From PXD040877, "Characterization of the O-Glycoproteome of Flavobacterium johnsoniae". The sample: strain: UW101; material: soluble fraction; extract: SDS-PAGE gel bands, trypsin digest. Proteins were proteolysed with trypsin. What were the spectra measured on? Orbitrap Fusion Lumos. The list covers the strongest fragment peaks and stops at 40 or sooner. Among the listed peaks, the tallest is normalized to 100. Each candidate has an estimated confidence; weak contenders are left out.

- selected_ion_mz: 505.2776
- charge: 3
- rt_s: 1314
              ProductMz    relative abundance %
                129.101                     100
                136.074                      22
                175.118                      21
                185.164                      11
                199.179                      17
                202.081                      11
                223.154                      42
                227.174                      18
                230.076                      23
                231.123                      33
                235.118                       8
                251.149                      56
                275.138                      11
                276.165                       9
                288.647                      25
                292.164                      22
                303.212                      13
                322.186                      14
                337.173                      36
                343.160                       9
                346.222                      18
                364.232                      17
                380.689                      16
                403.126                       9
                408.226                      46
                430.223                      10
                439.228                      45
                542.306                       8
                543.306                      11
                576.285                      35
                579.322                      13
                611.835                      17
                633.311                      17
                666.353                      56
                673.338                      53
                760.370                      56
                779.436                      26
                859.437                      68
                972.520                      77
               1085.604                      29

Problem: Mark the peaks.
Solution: 136.074 = imm. Y, 175.118 = y1, 199.179 = int. LI-CO, 223.154 = int. HL-CO, 227.174 = int. LI, 235.118 = int. PH, 251.149 = int. HL, 275.138 = b2-NH3, 276.165 = y2, 288.647 = y4++, 292.164 = b2, 337.173 = y5++, 364.232 = int. HLI, 380.689 = y6++, 408.226 = y10+++, 430.223 = y7++, 439.228 = y3, 542.306 = b4, 543.306 = y9++, 576.285 = y4, 611.835 = y10++, 673.338 = y5, 760.370 = y6, 859.437 = y7, 972.520 = y8, 1085.604 = y9

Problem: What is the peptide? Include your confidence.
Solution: YKHLIVSPHYTR - 99%